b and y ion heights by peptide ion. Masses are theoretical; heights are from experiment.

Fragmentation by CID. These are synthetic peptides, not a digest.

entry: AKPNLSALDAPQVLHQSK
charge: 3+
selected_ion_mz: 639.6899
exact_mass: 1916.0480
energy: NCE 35
Peak m/z	Relative intensity	Annotation
200.139	18	b2
234.145	4	y2
250.135	1	y4^2+
297.192	2	b3
306.677	1	y5^2+
356.211	3	y6^2+
362.203	8	y3
398.240	1	b8^2+
420.240	4	y7^2+
455.753	3	b9^2+
468.767	46	y8^2+
491.272	2	b10^2+
499.262	32	y4
504.285	100	y9^2+
524.319	5	b5
539.798	9	b11^2+
561.799	10	y10^2+
603.828	7	b12^2+
611.351	5	b6
612.346	27	y5
618.341	13	y11^2+
653.859	8	y12^2+
682.388	6	b7
697.375	41	y13^2+
709.904	5	b14^2+
711.415	49	y6
778.433	20	b15^2+
795.472	15	b8
839.473	8	y7
910.499	40	b9
923.513	1	y17^2+
936.526	36	y8
981.536	27	b10
1007.563	25	y9
1078.589	2	b11
1122.590	10	y10
1206.648	2	b12
1235.674	5	y11
1305.716	1	b13
1306.711	3	y12
1393.743	2	y13
1506.828	1	y14

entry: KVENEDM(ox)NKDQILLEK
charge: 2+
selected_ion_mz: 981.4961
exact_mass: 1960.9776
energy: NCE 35
Peak m/z	Relative intensity	Annotation
276.155	1	y2
357.213	10	b3
389.239	29	y3
471.256	9	b4
502.324	46	y4
552.753	2	b9^2+
600.299	22	b5
610.267	4	b10^2+
615.408	19	y5
674.296	3	b11^2+
681.850	5	y11^2+
715.326	92	b6
730.838	16	b12^2+
743.466	75	y6
746.372	8	y12^2+
787.380	29	b13^2+
803.393	34	y13^2+
843.922	76	b14^2+
858.493	64	y7
862.361	14	b7
867.914	43	y14^2+
908.443	73	b15^2+
917.449	100	y15^2+
986.588	5	y8
1100.631	17	y9
1104.499	20	b9
1219.526	70	b10
1247.666	67	y10
1347.584	12	b11
1362.693	30	y11
1460.669	43	b12
1491.736	11	y12
1573.753	39	b13
1605.779	17	y13
1686.837	14	b14
1734.821	1	y14
1815.879	1	b15
1833.890	1	y15

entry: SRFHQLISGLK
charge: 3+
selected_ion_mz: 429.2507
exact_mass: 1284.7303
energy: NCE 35
Peak m/z	Relative intensity	Annotation
147.113	6	y1
159.113	1	y3^2+
196.108	1	b3^2+
202.629	1	y4^2+
244.140	2	b2
259.171	1	y5^2+
260.197	1	y2
264.638	11	b4^2+
315.713	1	y6^2+
317.218	5	y3
328.667	68	b5^2+
379.742	5	y7^2+
385.209	53	b6^2+
391.209	2	b3
404.250	30	y4
441.751	15	b7^2+
448.272	2	y8^2+
485.267	4	b8^2+
513.778	33	b9^2+
517.334	43	y5
521.806	3	y9^2+
528.268	100	b4
570.320	14	b10^2+
599.856	1	y10^2+
630.419	38	y6
656.326	7	b5
758.477	8	y7
769.410	3	b6
882.494	1	b7
969.526	1	b8
1026.548	2	b9

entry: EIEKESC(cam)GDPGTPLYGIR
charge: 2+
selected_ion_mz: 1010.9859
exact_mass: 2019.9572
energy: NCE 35
Peak m/z	Relative intensity	Annotation
288.203	1	y2
345.224	1	y3
372.177	1	b3
487.277	1	y9^2+
500.271	1	b4
508.288	1	y4
524.716	1	b9^2+
573.243	1	b10^2+
573.301	1	y11^2+
601.753	1	b11^2+
621.372	1	y5
629.314	2	b5
652.277	1	b12^2+
653.316	1	y12^2+
696.832	1	y13^2+
700.804	1	b13^2+
716.346	1	b6
718.425	14	y6
757.346	1	b14^2+
761.354	1	y14^2+
819.472	1	y7
838.877	1	b15^2+
867.388	1	b16^2+
876.377	2	b7
876.494	2	y8
889.923	4	y16^2+
933.398	1	b8
946.465	2	y17^2+
973.547	100	y9
1048.425	51	b9
1088.573	2	y10
1145.478	4	b10
1145.595	4	y11
1202.499	1	b11
1303.547	6	b12
1305.626	3	y12
1392.658	8	y13
1513.684	1	b14
1521.700	4	y14
1649.795	1	y15
1676.747	1	b15
1733.769	1	b16
1778.838	1	y16
1846.853	1	b17

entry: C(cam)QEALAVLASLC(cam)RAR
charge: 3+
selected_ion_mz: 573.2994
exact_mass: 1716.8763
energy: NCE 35
Peak m/z	Relative intensity	Annotation
175.119	1	y1
246.156	1	y2
281.648	1	y4^2+
289.096	11	b2
338.190	1	y5^2+
381.706	2	y6^2+
402.257	1	y3
417.224	4	y7^2+
418.139	9	b3
473.766	9	y8^2+
489.176	3	b4
523.300	10	y9^2+
558.819	41	y10^2+
602.260	1	b5
615.361	31	y11^2+
650.880	41	y12^2+
673.297	1	b6
675.372	1	y5
715.401	100	y13^2+
762.404	2	y6
772.366	3	b7
772.390	3	b14^2+
779.430	13	y14^2+
833.441	1	y7
885.450	1	b8
946.525	1	y8
956.487	1	b9
1043.519	1	b10
1045.594	1	y9
1156.603	1	b11

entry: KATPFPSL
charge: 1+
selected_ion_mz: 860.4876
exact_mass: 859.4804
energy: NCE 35
Peak m/z	Relative intensity	Annotation
301.187	3	b3
316.187	86	y3
398.240	1	b4
463.255	15	y4
545.308	38	b5
560.308	100	y5
642.361	4	b6
661.356	38	y6
729.393	63	b7
732.393	8	y7

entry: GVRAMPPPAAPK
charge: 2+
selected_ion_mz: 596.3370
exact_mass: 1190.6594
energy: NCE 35
Peak m/z	Relative intensity	Annotation
244.166	31	y2
306.668	1	b6^2+
313.198	3	b3
315.203	6	y3
355.194	6	b7^2+
384.235	1	b4
386.240	1	y4
403.721	6	b8^2+
439.239	10	b9^2+
474.758	12	b10^2+
483.293	3	y5
515.276	13	b5
518.292	1	y10^2+
523.284	3	b11^2+
567.826	2	y11^2+
580.345	6	y6
612.329	3	b6
677.398	15	y7
709.381	2	b7
806.434	1	b8
808.439	2	y8
877.471	17	b9
879.476	6	y9
948.508	100	b10
1035.577	1	y10
1045.561	1	b11